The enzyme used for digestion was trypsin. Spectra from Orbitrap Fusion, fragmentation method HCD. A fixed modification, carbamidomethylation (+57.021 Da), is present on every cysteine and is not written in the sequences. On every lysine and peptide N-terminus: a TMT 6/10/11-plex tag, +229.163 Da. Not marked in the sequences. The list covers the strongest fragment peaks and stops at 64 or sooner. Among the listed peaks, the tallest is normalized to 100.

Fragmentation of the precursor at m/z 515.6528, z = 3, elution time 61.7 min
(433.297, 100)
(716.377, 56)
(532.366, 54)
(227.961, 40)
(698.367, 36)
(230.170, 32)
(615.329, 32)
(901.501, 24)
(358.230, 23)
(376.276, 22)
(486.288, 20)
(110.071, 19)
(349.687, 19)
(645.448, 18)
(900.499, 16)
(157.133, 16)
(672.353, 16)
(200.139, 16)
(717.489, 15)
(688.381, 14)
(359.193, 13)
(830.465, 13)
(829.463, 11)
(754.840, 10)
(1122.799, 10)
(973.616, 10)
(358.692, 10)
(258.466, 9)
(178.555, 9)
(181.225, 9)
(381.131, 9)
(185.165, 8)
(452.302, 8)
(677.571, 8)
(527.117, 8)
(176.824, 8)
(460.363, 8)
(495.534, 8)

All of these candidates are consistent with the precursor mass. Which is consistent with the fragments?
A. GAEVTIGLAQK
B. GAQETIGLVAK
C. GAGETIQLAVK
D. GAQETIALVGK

D

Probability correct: 99%
Identified fragments:
230.17: intact tag
358.23: b2
376.28: y1
433.30: y2
486.29: b3
532.37: y3
615.33: b4
645.45: y4
688.38: a5
698.37: b5-H2O
716.38: b5
829.46: b6
900.50: b7